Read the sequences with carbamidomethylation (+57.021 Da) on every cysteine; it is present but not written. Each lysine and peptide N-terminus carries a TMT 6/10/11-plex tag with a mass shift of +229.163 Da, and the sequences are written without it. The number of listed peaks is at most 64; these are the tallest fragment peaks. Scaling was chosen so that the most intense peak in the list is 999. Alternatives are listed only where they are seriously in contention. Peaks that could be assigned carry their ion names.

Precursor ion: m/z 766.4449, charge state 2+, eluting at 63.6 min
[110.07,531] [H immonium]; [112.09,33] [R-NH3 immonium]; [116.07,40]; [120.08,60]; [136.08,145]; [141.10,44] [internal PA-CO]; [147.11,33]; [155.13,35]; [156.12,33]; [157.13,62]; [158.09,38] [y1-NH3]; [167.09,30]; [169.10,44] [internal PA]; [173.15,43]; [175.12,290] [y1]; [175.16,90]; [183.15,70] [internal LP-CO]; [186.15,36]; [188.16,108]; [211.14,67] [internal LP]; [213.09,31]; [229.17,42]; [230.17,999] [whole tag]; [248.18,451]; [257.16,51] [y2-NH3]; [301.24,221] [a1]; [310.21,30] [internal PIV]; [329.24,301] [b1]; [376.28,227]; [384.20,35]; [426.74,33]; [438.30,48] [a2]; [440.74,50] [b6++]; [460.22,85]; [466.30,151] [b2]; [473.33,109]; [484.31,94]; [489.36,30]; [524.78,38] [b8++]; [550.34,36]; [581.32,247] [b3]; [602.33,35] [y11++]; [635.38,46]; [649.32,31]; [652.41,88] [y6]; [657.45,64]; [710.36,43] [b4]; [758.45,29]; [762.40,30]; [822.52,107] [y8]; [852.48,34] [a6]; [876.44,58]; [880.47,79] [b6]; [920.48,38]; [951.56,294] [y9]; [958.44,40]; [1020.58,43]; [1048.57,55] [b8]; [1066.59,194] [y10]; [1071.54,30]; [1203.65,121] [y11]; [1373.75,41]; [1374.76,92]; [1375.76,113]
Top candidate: VHN(deam)EGLPAPIVR
Chance of being right: 99%
Next best: none
Protein match: Ig-like domain-containing protein (A0A3Q1M3L6)
Residues: 229-240
Organism: Bos taurus
Observed mass: 1530.875 Da
Order taken from the database: G5-L6, P7-A8, P9-V11

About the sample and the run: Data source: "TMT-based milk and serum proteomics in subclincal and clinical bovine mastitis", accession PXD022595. Organism of origin: Bos taurus. Conditions of this sample: material: serum. Protease: trypsin. Mass spectrometer: Q Exactive.